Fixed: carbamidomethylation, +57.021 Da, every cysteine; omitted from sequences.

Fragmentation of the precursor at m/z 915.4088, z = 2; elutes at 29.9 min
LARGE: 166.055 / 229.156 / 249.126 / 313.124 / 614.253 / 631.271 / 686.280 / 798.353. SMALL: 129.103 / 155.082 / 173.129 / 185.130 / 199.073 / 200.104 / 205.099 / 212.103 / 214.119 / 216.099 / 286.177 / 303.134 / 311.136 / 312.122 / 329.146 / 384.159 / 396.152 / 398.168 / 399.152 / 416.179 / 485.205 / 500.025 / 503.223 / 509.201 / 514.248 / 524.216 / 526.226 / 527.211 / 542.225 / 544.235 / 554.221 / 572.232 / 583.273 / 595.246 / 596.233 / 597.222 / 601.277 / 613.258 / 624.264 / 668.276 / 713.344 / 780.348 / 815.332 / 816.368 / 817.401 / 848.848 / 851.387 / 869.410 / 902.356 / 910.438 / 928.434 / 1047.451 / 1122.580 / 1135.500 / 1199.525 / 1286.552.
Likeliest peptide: QAESQSPSLSEGSGTAFM(+15.99) 0.99
Modified residues: oxidation on M18
Molecular formula: C74H116N20O32S
Monoisotopic mass: 1828.7785 Da
Explained intensity: 70%
Bond coverage: 13 of 17
Precursor neutral mass: 1828.803 Da
Marked peaks: 313.124 y(2), 166.055 y(1), 614.253 b(6)-NH3, 631.271 b(6), 686.280 y(7), 249.126 y(2)-CH4SO, 613.258 b(6)-H2O, 485.205 y(4), 1199.525 y(12), 384.159 y(3), 524.216 y(5)-H2O, 329.146 b(3), 544.235 b(5), 216.099 SQ internal, 398.168 b(4)-H2O, 200.104 b(2), 399.152 b(4)-NH3, 526.226 b(5)-H2O, 910.438 b(9)-H2O, 416.179 b(4), 928.434 b(9), 312.122 b(3)-NH3, 514.248 PSLSE internal, 902.356 y(9), 1286.552 y(13), 311.136 b(3)-H2O, 815.332 y(8), 527.211 b(5)-NH3, 668.276 y(7)-H2O, 542.225 y(5)

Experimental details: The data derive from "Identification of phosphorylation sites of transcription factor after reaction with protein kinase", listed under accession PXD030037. Sample origin: Malus domestica. The study asks whether the apple kinase MdMPK4 phosphorylates the transcription factor MdERF17, which contributes to chlorophyll degradation in fruit peel. An in vitro kinase assay was run and the reaction product was analysed by LC-MS/MS to map phosphorylation sites. The sample: extract: in-gel chymotrypsin digest. Digestion was done with chymotrypsin. Acquired on Q Exactive.